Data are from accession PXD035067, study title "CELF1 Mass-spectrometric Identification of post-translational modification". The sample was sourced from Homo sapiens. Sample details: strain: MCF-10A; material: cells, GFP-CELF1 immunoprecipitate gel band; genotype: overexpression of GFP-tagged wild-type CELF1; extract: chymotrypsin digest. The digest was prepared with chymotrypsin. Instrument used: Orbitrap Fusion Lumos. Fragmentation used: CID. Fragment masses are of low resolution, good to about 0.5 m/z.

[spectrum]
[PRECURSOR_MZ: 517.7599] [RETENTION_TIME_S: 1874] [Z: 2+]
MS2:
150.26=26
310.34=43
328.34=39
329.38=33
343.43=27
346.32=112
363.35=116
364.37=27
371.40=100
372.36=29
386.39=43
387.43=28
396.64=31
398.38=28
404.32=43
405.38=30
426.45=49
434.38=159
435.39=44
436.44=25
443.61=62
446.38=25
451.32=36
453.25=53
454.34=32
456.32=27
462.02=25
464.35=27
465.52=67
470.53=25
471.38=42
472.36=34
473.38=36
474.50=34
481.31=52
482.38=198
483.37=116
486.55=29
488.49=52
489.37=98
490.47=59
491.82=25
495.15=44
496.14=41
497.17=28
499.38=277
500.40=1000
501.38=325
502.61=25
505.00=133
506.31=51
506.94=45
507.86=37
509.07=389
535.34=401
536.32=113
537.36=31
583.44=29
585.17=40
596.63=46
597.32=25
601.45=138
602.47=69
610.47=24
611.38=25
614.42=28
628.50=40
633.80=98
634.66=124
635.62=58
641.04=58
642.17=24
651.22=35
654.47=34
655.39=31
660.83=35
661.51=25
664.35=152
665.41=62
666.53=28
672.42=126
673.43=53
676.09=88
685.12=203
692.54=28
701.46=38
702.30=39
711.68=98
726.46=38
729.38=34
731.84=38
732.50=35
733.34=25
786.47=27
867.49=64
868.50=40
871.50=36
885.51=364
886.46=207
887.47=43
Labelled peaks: y1 = 150.26; y4 = 363.35; y5 = 434.38; y6 = 535.34; y7 = 664.35; b4 = 371.40; b5 = 500.40; b6 = 601.45; b7 = 672.42; b9 = 786.47; b10 = 885.51; b5-H2O = 482.38; b6-H2O = 583.44; b7-H2O = 654.47; a4 = 343.43; p-H2O(2+) = 509.07; y4 isotope = 364.37; b4 isotope = 372.36; y5 isotope = 435.39; b5 isotope = 501.38; y6 isotope = 536.32; b6 isotope = 602.47; y7 isotope = 665.41; b7 isotope = 673.43; b10 isotope = 886.46
Candidate: SLGLETAGGVM (prob. 50%) / SLGIETAGGVM (prob. 50%)
The sequence fits with Ile and with Leu.